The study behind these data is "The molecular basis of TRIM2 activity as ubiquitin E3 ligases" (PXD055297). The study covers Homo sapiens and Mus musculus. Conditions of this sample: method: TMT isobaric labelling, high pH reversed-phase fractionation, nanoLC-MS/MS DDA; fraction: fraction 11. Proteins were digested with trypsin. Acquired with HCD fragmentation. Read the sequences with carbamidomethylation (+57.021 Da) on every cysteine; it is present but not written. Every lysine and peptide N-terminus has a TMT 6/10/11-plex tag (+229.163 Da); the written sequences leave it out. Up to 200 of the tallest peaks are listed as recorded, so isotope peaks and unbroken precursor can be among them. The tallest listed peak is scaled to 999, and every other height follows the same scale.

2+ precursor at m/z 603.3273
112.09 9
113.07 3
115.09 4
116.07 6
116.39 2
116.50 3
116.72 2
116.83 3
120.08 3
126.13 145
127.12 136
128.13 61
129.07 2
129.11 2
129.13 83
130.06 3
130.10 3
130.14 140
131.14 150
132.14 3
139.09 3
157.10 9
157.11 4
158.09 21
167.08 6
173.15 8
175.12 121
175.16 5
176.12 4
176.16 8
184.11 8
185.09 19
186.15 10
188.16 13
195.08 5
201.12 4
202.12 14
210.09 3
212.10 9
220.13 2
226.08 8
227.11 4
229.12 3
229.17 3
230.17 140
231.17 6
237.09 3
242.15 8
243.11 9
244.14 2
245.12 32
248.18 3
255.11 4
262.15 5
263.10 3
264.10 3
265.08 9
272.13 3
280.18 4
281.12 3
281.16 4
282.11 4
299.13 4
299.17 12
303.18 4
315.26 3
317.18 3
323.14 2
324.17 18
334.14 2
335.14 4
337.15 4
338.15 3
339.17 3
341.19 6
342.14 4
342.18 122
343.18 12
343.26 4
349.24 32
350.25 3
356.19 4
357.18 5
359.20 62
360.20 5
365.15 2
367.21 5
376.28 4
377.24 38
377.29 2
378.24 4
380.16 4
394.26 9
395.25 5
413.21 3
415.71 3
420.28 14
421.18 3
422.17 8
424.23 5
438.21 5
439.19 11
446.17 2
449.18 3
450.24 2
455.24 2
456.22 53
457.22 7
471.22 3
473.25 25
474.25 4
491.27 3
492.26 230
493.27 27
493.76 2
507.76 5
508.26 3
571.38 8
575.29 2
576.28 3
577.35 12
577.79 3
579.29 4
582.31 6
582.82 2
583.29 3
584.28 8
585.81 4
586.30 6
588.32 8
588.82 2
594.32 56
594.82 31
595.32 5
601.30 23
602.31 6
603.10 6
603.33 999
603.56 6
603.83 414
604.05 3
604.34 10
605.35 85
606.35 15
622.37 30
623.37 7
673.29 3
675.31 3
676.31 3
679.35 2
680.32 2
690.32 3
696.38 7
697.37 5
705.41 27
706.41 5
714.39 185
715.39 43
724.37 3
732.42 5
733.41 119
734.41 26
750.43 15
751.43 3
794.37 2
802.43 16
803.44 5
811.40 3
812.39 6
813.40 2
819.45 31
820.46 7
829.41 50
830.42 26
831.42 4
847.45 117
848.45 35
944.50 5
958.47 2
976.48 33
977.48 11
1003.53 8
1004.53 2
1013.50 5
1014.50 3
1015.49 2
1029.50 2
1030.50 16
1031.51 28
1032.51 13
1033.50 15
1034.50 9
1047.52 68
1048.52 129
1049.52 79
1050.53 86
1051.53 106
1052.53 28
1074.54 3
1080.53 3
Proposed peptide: FDLQNPSR (prob. 99%)
Modified residues: only the fixed ones | Calculated mass: 1204.6403 Da | Precursor error: -0.2 ppm | Explained intensity: 78% | Backbone bonds with an ion: 7 of 7 | Measured neutral mass: 1204.640 Da | Stretches of unproven order: none
Matched peaks: 112.09 (Imm-R-17), 120.08 (Imm-F), 126.13 (tag reporter), 127.12 (tag reporter), 128.13 (tag reporter), 129.11 (Imm-R), 129.13 (tag reporter), 130.14 (tag reporter), 131.14 (tag reporter), 132.14 (tag reporter isotope), 157.10 (internal-PS-28), 157.11 (y1-18), 158.09 (y1-17), 167.08 (internal-PS-18), 175.12 (y1), 176.12 (y1 isotope), 184.11 (internal-NP-28), 185.09 (internal-PS), 201.12 (internal-DL-28), 212.10 (internal-NP), 229.12 (internal-DL), 230.17 (tag ion), 231.17 (tag ion isotope), 242.15 (internal-LQ), 243.11 (internal-QN), 244.14 (y2-18), 245.12 (y2-17), 262.15 (y2), 281.12 (internal-NPS-18), 299.13 (internal-NPS), 341.19 (y3-18), 342.18 (y3-17), 343.18 (y3-17 isotope), 349.24 (a1), 350.25 (a1 isotope), 356.19 (internal-LQN), 357.18 (internal-DLQ), 359.20 (y3), 360.20 (y3 isotope), 377.24 (b1), 378.24 (b1 isotope), 455.24 (y4-18), 456.22 (y4-17), 457.22 (y4-17 isotope), 471.22 (internal-DLQN), 473.25 (y4), 474.25 (y4 isotope), 492.26 (b2), 493.27 (b2 isotope), 577.35 (a3), 583.29 (y5-18), 584.28 (y5-17), 594.32 (precursor-18^2), 594.82 (precursor-18^2 isotope), 595.32 (precursor-18^2 2nd isotope), 601.30 (y5), 603.33 (precursor^2), 603.83 (precursor^2 isotope), 605.35 (b3), 606.35 (b3 isotope), 696.38 (y6-18), 697.37 (y6-17), 705.41 (a4), 706.41 (a4 isotope), 714.39 (y6), 715.39 (y6 isotope), 733.41 (b4), 734.41 (b4 isotope), 811.40 (y7-18), 812.39 (y7-17), 813.40 (y7-17 isotope), 819.45 (a5), 820.46 (a5 isotope), 829.41 (y7), 830.42 (y7 isotope), 831.42 (y7 2nd isotope), 847.45 (b5), 848.45 (b5 isotope), 944.50 (b6)